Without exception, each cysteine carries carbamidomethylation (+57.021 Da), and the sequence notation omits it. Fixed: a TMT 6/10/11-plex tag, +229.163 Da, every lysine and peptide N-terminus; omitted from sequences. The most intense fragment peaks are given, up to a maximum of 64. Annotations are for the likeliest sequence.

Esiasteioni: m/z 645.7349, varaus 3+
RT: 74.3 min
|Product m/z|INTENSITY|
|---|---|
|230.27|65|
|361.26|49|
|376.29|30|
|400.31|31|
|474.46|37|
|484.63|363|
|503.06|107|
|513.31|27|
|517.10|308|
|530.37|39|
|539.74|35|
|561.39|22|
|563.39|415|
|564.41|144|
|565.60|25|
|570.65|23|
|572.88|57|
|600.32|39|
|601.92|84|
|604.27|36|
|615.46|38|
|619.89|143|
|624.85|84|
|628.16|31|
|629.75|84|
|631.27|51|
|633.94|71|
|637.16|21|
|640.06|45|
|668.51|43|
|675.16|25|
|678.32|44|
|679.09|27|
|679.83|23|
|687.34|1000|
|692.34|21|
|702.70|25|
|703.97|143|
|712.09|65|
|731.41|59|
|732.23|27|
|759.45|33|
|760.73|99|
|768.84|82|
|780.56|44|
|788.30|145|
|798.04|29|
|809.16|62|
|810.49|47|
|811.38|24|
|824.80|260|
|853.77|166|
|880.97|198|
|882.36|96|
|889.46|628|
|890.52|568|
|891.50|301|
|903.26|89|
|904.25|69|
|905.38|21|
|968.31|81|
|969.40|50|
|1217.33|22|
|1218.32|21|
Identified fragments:
y1 +K: 376.29
y7 2+: 619.89
y8 2+ +P: 668.51
y9 2+ +S: 712.09
y10 2+ +I: 768.84
y11 2+ +I: 824.80
b2 +GI: 400.31
b3 +I: 513.31
b4 +S: 600.32
b7 +PVG: 853.77
b10 2+ +DAY: 601.92
b11 2+ +K: 780.56
b8 2+ or y4 2+: 484.63
Interpretation: GIISPVGDAYKK (prob. 0.99)
Mods: only the fixed ones
Formula: C81[13C]12H154N17[15N]3O23
Calculated mass: 1934.1809 Da
Intensity explained: 19%
Cleavages seen: 8 of 11
Protein's organism: Homo sapiens

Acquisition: Sample source (organism): Homo sapiens. Experimental condition: run type: fraction series; material: hiPSC-derived pancreatic endocrine cells and adult pancreatic islets (mixed in TMT pool); extract: basic pH reversed-phase peptide fraction. Cleaved with trypsin. For these measurements the instrument was Orbitrap Fusion and fragmentation was done by CID. Fragment masses are of low resolution, good to about 0.5 m/z.